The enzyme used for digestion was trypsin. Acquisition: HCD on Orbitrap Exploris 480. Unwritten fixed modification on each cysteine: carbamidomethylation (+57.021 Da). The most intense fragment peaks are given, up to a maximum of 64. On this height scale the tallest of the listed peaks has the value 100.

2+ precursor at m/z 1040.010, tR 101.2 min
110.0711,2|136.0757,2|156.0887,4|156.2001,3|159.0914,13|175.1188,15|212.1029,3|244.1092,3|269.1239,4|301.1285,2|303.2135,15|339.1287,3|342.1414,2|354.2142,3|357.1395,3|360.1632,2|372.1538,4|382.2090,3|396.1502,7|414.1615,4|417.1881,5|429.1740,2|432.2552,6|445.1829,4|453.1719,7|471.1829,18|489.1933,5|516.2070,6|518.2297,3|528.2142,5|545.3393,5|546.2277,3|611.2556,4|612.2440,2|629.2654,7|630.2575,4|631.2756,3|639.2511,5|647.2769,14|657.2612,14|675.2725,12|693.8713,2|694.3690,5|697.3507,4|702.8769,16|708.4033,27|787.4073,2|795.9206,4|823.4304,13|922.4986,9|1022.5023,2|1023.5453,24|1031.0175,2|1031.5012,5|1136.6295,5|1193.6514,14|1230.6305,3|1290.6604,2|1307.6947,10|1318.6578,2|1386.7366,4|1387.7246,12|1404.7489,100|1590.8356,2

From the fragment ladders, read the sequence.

A neutral mass of 2078.005 Da follows from the precursor at m/z 1040.010 with charge 2+.

y ions read from the C-terminal end; the starting point is water plus a proton (19.018):
y1 175.1188: +156.1010 = R
y2 303.2135: +128.0947 = K
y3 432.2552: +129.0417 = E
y4 545.3393: +113.0841 = L/I
y5 708.4033: +163.0640 = Y
y6 823.4304: +115.0271 = D
y7 922.4986: +99.0682 = V
y8 1023.5453: +101.0467 = T
y9 1136.6295: +113.0842 = L/I
y10 1193.6514: +57.0219 = G
y11 1307.6947: +114.0433 = N
y12 1404.7489: +97.0542 = P
y13 1590.8356: +186.0867 = W
From the final y ion to the full peptide (MH+): 488.18 = residues left unassigned

b-ion ladder, read starting at the N-terminus, from a single proton (1.007):
b? 489.1933: +488.1860 = residues left unassigned
b? 675.2725: +186.0792 = W

The steps fix [488.1860]WPNGLTVDYLEKR, where a mass stands for residues that they leave open. Mass does not tell L from I, so L stands for either.

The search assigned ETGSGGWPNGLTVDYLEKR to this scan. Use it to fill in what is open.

Gap 488.1860 -> ETGSGG (488.187)
Peptide mass: 2078.007 Da (calculated).

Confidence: very strong
Assigned peaks: 136.0757 Imm-Y; 159.0914 Imm-W; 175.1188 y1; 212.1029 internal PN; 244.1092 internal GW; 269.1239 internal PNG; 301.1285 internal GGW; 303.2135 y2; 357.1395 b4-H2O; 382.2090 internal PNGL; 414.1615 b5-H2O; 432.2552 y3; 471.1829 b6-H2O; 489.1933 b6; 545.3393 y4; 647.2769 a7; 657.2612 b7-H2O; 675.2725 b7; 693.8713 y12-H2O 2+; 694.3690 y12-NH3 2+; 702.8769 y12 2+; 708.4033 y5; 787.4073 y13-NH3 2+; 795.9206 y13 2+; 823.4304 y6; 922.4986 y7; 1023.5453 y8; 1031.5012 precursor-NH3 2+; 1136.6295 y9; 1193.6514 y10; 1290.6604 y11-NH3; 1307.6947 y11; 1386.7366 y12-H2O; 1387.7246 y12-NH3; 1404.7489 y12; 1590.8356 y13